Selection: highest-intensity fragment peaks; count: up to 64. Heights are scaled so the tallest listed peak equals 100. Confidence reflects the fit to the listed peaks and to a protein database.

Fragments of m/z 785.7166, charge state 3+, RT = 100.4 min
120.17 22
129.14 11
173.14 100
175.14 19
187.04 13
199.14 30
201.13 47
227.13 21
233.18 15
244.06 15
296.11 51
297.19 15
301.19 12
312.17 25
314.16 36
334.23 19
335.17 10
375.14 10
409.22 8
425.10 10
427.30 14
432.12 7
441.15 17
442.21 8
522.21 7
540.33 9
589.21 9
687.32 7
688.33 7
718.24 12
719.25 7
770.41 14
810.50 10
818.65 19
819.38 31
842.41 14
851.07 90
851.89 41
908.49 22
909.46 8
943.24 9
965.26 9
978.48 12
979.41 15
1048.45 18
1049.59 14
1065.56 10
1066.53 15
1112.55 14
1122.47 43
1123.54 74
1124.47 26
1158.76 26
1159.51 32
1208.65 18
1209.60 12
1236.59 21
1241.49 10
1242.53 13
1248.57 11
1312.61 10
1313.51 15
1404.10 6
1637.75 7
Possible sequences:
1. ISLLLDPGSFAEYDM[+15.9949]FVEHR (prob. 99%)
Modifications: oxidation on M15
Calculated monoisotopic mass: 2354.1253 Da
Explained intensity: 39%
Bond coverage: 11 of 19
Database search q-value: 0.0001
Observed mass: 2354.128 Da
Fragment assignments:
m/z 120.17: imm(F)
m/z 173.14: a2
m/z 175.14: y1
m/z 201.13: b2
m/z 296.11: b3-H2O
m/z 312.17: y2
m/z 314.16: b3
m/z 427.30: b4
m/z 441.15: y3
m/z 540.33: y4 or b5
m/z 687.32: y5
m/z 851.07: y14^2+
m/z 908.49: y15^2+ or b16^2+
m/z 965.26: y16^2+
m/z 1112.55: y8
m/z 1241.49: y9
m/z 1312.61: y10

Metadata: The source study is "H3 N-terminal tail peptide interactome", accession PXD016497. Organism of origin: Xenopus laevis. Sample details: material: egg extract; extract: biotinylated H3.3 N-terminal tail peptide pull-down, streptavidin beads. The digesting enzyme was trypsin. Instrument: Orbitrap Fusion, HCD. Low-resolution MS/MS; allow 0.5 m/z on fragment masses.